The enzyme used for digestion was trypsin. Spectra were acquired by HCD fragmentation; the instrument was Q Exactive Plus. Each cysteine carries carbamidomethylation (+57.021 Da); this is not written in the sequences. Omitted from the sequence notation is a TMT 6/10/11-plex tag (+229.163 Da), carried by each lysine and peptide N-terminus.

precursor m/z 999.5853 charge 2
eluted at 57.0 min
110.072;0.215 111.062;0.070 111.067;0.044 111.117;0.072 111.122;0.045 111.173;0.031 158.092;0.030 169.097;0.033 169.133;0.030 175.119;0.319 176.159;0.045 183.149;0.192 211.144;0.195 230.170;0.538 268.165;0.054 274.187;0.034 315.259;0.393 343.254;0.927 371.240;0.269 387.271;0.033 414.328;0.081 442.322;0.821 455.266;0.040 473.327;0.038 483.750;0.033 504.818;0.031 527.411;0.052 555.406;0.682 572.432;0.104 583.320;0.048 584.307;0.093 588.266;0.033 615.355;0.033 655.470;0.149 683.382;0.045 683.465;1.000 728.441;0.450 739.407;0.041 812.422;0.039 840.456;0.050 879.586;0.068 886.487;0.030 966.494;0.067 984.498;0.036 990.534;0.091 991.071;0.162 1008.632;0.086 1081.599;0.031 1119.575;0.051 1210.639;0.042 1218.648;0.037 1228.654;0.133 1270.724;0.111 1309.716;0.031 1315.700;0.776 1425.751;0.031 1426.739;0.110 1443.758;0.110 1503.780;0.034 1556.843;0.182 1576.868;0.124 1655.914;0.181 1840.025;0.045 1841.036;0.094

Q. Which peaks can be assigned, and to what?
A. y1 175.119; y2 274.187; y3 387.271; y5 615.355; y6 728.441; y8 990.534; y9 1119.575; y10 1218.648; y11 1315.700; y12 1443.758; y13 1556.843; y14 1655.914; b1 343.254; b2 442.322; b3 555.406; b4 683.465; b6 879.586; b7 1008.632; b9 1270.724; y1-NH3 158.092; y12-H2O 1425.751; y12-NH3 1426.739; a1 315.259; a2 414.328; a3 527.411; a4 655.470; precursor-NH3^2+ 991.071; int(PVEFD) 588.266; whole tag 230.170

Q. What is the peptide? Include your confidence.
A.
1. IVLQPVEFDLNNLVR, probability 99%

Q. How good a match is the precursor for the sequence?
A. Theoretical m/z = 999.5829, thus error = +2.4 ppm.

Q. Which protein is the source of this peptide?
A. histidine kinase (DQK91_03960, A0A6P1ZL53), residues 353 to 367.

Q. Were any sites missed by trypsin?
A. Missed cleavages: none.